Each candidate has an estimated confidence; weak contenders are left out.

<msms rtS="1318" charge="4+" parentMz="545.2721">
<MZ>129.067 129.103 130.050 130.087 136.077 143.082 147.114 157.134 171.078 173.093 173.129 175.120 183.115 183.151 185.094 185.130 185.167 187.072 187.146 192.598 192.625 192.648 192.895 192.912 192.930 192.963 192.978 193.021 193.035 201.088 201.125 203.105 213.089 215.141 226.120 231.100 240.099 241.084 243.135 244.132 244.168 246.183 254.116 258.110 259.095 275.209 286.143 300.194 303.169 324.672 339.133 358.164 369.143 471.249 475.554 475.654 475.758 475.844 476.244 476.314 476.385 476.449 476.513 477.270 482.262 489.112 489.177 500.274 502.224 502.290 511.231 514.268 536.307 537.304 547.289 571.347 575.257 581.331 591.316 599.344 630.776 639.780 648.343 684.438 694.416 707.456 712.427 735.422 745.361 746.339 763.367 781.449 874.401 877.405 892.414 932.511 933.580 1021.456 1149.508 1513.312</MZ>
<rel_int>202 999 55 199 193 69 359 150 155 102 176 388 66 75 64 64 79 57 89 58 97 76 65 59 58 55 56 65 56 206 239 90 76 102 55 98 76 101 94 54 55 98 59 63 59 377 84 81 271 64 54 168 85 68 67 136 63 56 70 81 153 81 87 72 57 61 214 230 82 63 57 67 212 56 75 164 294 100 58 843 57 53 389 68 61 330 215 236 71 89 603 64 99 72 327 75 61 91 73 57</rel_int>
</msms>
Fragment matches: 129.10: y1-H2O, 599.34: b5, 763.37: y7, 648.34: y6, 275.21: y2, 147.11: y1, 892.41: y8, 575.26: y11(2+), 500.27: b4, 712.43: b6, 130.09: y1-NH3, 358.16: int. EEV, 571.35: a5, 581.33: b5-H2O, 874.40: y8-H2O, 1021.46: y9, 746.34: y7-NH3, 502.22: y9-H2O(2+), 300.19: int. VLS, 240.10: int. EGA-H2O, 1149.51: y11, 477.27: y4, 745.36: y7-H2O, 684.44: a6, 471.25: int. LEEV, 781.45: b7-H2O, 324.67: y6(2+), 258.11: int. EGA, 694.42: b6-H2O, 591.32: y5, 630.78: y12-H2O(2+), 482.26: b4-H2O, 511.23: y9(2+), 639.78: y12(2+)
Rank 1: KLEEVLSTEGAEEN[+0.9840]GNSDKK [0.99]
Elemental formula: C89H148N24O39
Precursor error: +11.8 ppm
Explained intensity: 49%
Bonds covered: 13 of 19
Protein match: Protein phosphatase 1G (PPM1G, O15355)
Position in protein: 521-540
Organism: Homo sapiens
Observed mass: 2177.059 Da
Residues whose order the peaks leave open: K1-E4, S7-T8, G10-A11, S17-D18

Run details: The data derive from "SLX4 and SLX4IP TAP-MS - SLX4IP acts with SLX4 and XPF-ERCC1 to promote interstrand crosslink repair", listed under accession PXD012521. Taxonomy: Homo sapiens. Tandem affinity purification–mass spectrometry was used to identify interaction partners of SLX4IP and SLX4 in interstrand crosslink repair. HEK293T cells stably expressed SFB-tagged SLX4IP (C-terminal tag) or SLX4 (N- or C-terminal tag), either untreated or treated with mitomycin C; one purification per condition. The sample: strain: HEK293T; material: cells; genotype: stable expression of C-terminal SFB-tagged SLX4IP; treatment: untreated; extract: tandem affinity purification (streptavidin and S-protein beads). The digesting enzyme was trypsin. Instrument: Q Exactive, HCD.